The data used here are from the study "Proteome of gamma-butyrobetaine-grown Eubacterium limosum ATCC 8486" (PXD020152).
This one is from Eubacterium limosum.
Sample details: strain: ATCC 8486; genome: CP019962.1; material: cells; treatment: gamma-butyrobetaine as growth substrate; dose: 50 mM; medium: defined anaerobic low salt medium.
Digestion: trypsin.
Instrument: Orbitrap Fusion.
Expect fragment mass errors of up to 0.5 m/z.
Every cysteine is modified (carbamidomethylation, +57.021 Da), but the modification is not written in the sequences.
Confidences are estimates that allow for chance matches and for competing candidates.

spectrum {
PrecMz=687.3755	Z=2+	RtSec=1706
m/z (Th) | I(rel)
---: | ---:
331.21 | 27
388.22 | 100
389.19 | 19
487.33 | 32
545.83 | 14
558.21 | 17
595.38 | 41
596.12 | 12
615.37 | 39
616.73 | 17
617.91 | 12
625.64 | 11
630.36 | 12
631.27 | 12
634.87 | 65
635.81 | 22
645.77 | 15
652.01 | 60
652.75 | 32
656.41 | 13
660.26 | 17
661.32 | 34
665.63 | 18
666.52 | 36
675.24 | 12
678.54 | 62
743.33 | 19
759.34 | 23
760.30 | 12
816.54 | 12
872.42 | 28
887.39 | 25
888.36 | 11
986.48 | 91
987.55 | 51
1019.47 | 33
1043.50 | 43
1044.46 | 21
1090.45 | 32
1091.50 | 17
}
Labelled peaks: 331.21 is y_3 +PSK | 388.22 is y_4 +G | 487.33 is y_5 +V | 558.21 is y_6 +A | 615.37 is y_7 +G | 743.33 is y_8 +Q | 872.42 is y_9 +E | 1019.47 is y_10 +F | 1090.45 is y_11 +A | 545.83 is y_11 2+ | 595.38 is y_12 2+ +V | 652.01 is y_13 2+ +L | 631.27 is b_6 | 759.34 is b_7 +Q | 887.39 is b_9 +GA | 986.48 is b_10 +V | 1043.50 is b_11 +G | 678.54 is precursor-H2O 2+ | 389.19 is y_4 isotope | 760.30 is b_7 isotope | 888.36 is b_9 isotope | 987.55 is b_10 isotope | 1044.46 is b_11 isotope | 1091.50 is y_11 isotope
Likeliest peptide: ALVAFEQGAVGPSK
Estimated confidence: 0.99
PTMs: none
Formula: C62H100N16O19
Mass error: +1.0 ppm
Explained intensity: 71%
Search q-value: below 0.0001
Residues the ladder does not order: P12-K14